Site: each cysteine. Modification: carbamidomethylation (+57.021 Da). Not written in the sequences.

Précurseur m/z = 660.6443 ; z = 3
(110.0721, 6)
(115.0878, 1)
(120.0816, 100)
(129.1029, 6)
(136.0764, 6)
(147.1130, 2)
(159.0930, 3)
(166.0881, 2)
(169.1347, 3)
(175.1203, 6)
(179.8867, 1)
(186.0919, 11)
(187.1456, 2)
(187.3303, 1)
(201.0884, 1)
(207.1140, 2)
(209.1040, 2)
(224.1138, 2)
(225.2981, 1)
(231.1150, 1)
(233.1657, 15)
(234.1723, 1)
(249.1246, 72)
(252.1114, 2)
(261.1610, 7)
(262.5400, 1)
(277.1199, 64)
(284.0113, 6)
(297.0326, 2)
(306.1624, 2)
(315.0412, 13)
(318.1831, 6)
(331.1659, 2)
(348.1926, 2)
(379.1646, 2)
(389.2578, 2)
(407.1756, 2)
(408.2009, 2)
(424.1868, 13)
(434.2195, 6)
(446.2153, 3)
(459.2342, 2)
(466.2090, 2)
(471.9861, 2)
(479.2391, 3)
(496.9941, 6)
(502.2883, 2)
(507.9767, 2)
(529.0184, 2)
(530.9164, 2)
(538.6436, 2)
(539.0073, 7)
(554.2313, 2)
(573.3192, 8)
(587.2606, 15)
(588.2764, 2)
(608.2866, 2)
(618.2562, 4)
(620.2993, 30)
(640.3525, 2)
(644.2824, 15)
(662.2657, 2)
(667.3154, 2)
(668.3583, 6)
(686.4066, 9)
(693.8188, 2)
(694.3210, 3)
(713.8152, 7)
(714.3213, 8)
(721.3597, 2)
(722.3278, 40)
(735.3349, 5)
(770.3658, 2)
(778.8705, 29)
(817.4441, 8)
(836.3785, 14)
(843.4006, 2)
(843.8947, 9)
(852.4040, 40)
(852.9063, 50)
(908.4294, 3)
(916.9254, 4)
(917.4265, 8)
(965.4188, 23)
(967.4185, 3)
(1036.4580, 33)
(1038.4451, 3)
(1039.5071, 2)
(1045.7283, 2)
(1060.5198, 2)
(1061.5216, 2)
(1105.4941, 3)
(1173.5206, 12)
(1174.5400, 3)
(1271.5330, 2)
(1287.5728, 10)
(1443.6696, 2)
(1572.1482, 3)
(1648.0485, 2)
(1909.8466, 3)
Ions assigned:
mz,ion
110.0721,immonium H
120.0816,immonium F
159.0930,immonium W
175.1203,y1
201.0884,int(AE)
209.1040,y3-NH3 2+
224.1138,int(NH-CO)
233.1657,int(FL-CO)
249.1246,a2
252.1114,int(NH)
261.1610,int(FL)
277.1199,b2
306.1624,y2
318.1831,int(FLG)
408.2009,int(GVNH)
424.1868,b3
434.2195,y3
587.2606,y9 2+
620.2993,y4
644.2824,y10 2+
693.8188,y11 2+
694.3210,y11 2+ iso1
713.8152,y12-NH3 2+
714.3213,y12-NH3 2+ iso1
722.3278,y12 2+
735.3349,y5
770.3658,y13-NH3 2+
778.8705,y13 2+
836.3785,y6
843.4006,y14-H2O 2+
843.8947,y14-NH3 2+
852.4040,y14 2+
852.9063,y14 2+ iso1
916.9254,y15 2+
965.4188,y7
1036.4580,y8
1173.5206,y9
1287.5728,y10
1443.6696,y12
Peptide: FEFLGVNHAETDWQMR
P(correct): 0.99
Calculated mass: 1978.8996 Da | Error: +5.8 ppm | Share of listed intensity explained: 77% | Source protein: Glutamyl aminopeptidase (ENPEP, Q07075) | Protein positions: 422-437 | Species: Homo sapiens | Order not fixed by the main ion series: none

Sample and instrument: Sample species: Homo sapiens. The experiment used HCD for fragmentation.